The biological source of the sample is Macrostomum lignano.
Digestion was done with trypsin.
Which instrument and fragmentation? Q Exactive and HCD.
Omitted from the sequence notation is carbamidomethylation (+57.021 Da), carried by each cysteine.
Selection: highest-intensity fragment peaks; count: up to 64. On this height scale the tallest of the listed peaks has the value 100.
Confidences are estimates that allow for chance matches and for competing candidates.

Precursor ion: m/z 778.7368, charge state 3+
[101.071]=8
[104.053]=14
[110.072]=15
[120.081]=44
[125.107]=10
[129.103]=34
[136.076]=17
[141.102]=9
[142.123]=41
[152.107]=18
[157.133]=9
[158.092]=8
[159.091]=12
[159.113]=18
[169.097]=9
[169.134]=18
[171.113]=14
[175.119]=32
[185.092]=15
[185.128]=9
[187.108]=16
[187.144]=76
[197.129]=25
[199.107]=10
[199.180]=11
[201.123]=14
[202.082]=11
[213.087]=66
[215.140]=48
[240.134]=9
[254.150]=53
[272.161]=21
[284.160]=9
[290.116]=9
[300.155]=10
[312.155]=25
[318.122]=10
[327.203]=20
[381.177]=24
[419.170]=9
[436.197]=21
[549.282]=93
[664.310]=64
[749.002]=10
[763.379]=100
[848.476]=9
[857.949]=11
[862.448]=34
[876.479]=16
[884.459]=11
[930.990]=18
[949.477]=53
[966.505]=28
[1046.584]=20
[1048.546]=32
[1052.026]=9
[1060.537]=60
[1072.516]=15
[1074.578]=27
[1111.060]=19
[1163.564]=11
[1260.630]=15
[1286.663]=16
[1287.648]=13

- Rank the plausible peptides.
  #1 LTGMAFRVPTPDVSVVDLTCR	very high, 99%

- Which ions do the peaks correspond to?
  104.053 immonium M; 120.081 immonium F; 158.092 y1-17; 159.113 internal-VS-28; 169.097 internal-VS-18; 171.113 internal-PT-28; 175.119 y1; 185.092 internal-PD-28; 187.108 internal-VS; 187.144 a2; 197.129 b2-18; 199.107 internal-PT; 213.087 internal-PD; 215.140 b2; 254.150 b3-18; 272.161 b3; 290.116 internal-TGM; 312.155 internal-PDV; 318.122 y2-17; 419.170 y3-17; 436.197 y3; 549.282 y4; 664.310 y5; 763.379 y6; 862.448 y7; 876.479 b8; 884.459 b17-18(2+); 930.990 y16(2+); 949.477 y8; 966.505 y17(2+); 1046.584 a10; 1048.546 y9; 1052.026 y19-17(2+); 1060.537 y19(2+); 1074.578 b10; 1111.060 y20(2+); 1163.564 y10; 1260.630 y11; 1286.663 b12

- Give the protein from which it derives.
  glyceraldehyde-3-phosphate dehydrogenase (phosphorylating) (A0A1I8I4Y4), residues 455 to 475 (shared; other genes: 3).

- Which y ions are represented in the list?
  y1, y3, y4, y5, y6, y7, y8, y9, y10, y11, y16, y17, y19 and y20.